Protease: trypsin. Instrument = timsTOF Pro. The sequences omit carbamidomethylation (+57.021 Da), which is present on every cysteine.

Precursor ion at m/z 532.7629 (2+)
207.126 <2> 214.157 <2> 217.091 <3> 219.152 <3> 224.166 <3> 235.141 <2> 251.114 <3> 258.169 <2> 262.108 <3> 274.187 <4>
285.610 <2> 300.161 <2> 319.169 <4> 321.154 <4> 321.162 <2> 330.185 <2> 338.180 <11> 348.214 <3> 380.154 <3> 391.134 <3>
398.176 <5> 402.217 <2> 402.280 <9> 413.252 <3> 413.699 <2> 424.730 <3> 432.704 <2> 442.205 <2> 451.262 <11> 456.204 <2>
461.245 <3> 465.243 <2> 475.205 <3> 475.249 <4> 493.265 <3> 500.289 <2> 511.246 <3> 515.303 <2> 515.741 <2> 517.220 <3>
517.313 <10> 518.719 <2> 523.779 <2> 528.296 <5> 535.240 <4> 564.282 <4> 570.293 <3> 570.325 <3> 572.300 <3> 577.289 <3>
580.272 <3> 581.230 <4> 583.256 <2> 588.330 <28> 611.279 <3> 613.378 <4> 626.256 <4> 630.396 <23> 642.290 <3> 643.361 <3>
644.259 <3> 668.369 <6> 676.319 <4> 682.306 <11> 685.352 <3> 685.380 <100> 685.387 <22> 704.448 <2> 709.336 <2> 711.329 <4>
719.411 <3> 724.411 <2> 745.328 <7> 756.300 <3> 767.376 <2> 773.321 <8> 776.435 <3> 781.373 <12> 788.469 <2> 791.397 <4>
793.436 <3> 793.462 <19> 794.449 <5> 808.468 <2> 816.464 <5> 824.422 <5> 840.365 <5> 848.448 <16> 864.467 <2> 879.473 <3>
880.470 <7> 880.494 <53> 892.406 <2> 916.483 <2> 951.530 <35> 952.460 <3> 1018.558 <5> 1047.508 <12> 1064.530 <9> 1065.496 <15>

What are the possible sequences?
1. DTYPHLYR: 99%

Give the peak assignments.
- 321.154: y2-NH3+
- 338.180: y2+
- 424.730: y6++
- 451.262: y3+
- 475.249: y7++
- 588.330: y4+
- 685.380: y5+
- 709.336: b6-H2O+
- 848.448: y6+
Further peaks fit a co-eluting peptide: LASYLDKVR [z=2] - y2+ 274.187, y3+ 402.280, y4+ 517.313, y5+ 630.396, y6+ 793.462, y7+ 880.494, y8+ 951.530